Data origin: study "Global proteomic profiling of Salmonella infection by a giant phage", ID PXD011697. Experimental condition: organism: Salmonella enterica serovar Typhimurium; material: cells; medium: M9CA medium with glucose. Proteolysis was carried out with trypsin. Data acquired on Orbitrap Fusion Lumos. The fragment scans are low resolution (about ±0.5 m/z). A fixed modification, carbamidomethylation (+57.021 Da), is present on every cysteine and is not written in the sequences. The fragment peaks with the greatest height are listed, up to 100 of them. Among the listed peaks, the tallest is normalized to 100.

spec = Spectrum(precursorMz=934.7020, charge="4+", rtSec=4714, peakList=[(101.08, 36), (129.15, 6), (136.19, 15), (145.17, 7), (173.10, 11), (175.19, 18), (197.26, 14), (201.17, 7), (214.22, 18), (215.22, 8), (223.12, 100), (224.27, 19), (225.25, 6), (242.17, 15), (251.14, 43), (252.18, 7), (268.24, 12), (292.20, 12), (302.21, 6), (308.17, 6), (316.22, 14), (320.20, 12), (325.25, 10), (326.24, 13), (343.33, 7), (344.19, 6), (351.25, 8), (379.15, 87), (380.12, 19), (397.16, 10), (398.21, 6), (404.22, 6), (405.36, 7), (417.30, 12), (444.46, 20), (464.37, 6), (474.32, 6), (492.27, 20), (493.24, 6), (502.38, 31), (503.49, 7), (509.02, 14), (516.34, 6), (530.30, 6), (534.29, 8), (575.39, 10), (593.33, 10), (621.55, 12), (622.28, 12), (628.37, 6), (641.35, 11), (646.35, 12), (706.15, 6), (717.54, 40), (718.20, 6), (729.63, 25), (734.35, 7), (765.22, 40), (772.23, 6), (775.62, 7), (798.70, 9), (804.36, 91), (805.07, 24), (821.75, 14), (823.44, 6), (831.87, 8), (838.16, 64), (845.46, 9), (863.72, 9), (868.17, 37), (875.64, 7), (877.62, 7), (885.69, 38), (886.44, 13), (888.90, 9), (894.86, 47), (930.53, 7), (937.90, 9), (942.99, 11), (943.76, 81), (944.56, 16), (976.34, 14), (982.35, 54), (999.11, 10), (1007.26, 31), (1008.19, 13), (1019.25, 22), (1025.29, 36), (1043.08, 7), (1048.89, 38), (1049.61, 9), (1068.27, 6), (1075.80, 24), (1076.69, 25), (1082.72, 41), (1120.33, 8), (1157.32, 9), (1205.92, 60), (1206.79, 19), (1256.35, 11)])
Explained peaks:
  175.19 y1 +R
  502.38 y4 +ILT
  444.46 y7²⁺ +NRD
  509.02 y8²⁺ +E
  729.63 y13²⁺
  821.75 y15²⁺ +LA
  885.69 y16²⁺ +Q
  942.99 y17²⁺ +D
  1007.26 y18²⁺ +Q
  1075.80 y19²⁺ +H
  717.54 y19³⁺
  1157.32 y20²⁺ +Y
  1205.92 y21²⁺ +P
  804.36 y21³⁺
  1256.35 y22²⁺ +T
  838.16 y22³⁺
  875.64 y23³⁺ +L
  894.86 y24³⁺ +G
  1025.29 y27³⁺ +EDF
  1048.89 y28³⁺ +A
  251.14 b2 +SY
  379.15 b3 +Q
  492.27 b4 +L
  593.33 b5 +T
  474.32 b4-H2O
  575.39 b5-H2O
  646.35 b6-H2O
  223.12 a2
  351.25 a3
  136.19 immonium Y
  380.12 b3 M+1
  493.24 b4 M+1
  503.49 y4 M+1
Suggested sequence: SYQLTAEDFGLTPYHQDQLAGGTPEENRDILTR
Chance of being right: 99%
Cleavages seen: 20 of 32
Order taken from the database: S1-Y2, E7-F9, L19-A20, G21-E25, N27-D29, I30-T32